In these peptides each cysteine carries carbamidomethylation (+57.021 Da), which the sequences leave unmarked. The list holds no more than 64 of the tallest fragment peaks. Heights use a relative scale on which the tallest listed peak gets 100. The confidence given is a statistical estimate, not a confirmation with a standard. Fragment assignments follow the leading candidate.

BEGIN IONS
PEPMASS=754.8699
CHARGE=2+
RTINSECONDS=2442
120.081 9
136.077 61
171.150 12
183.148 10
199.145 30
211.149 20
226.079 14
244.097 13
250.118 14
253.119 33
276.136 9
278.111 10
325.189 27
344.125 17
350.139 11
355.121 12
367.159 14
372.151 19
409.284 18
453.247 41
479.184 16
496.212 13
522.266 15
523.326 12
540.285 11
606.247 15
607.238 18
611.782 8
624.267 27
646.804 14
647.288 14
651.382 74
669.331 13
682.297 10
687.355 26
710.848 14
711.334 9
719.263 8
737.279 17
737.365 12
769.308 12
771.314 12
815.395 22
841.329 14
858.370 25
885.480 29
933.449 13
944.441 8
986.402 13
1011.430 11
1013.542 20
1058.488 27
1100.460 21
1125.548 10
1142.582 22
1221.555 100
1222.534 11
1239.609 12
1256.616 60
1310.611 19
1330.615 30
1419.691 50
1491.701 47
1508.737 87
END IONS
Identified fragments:
1508.737: precursor
651.382: b6
136.077: imm(Y)
1256.616: b11
1419.691: b12
453.247: PLNQ internal
253.119: y2
199.145: b2
885.480: b8
325.189: PLN internal
624.267: y5
858.370: y7
1142.582: b10
1100.460: y9
1013.542: b9
372.151: QEN internal
1310.611: y11
607.238: y5-NH3
409.284: b4
479.184: y4-NH3
606.247: y5-H2O
367.159: y3
250.118: NY-CO internal
841.329: y7-NH3
986.402: y8
496.212: y4
1239.609: b11-NH3
171.150: a2
523.326: b5
350.139: y3-NH3
278.111: NY internal
1125.548: b10-NH3
120.081: imm(F)
276.136: FQ internal
Candidates, best first:
  VVPLNQSFQENYA (99%)
Bonds covered: 9 of 12
Protein: Calpain-2 catalytic subunit (CAPN2, P17655)
Protein positions: 124-136
Protein's organism: Homo sapiens
Precursor neutral mass: 1507.725 Da
Residues whose order the peaks leave open: P3-L4, S7-F8

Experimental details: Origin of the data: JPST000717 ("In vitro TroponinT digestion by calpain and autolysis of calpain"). Organism: Homo sapiens. In vitro proteolysis assay in which troponin T was digested by calpain-1 or calpain-2 for different times, and autolysis and cross-cleavage of calpains were examined. Digests were labelled with iTRAQ and analysed by LC-MS/MS to map cleavage sites and compare time courses between isoforms. Conditions of this sample: material: in vitro protein digest (troponin T and calpain); treatment: calpain digestion. The digesting enzyme was trypsin. Run on TripleTOF 5600.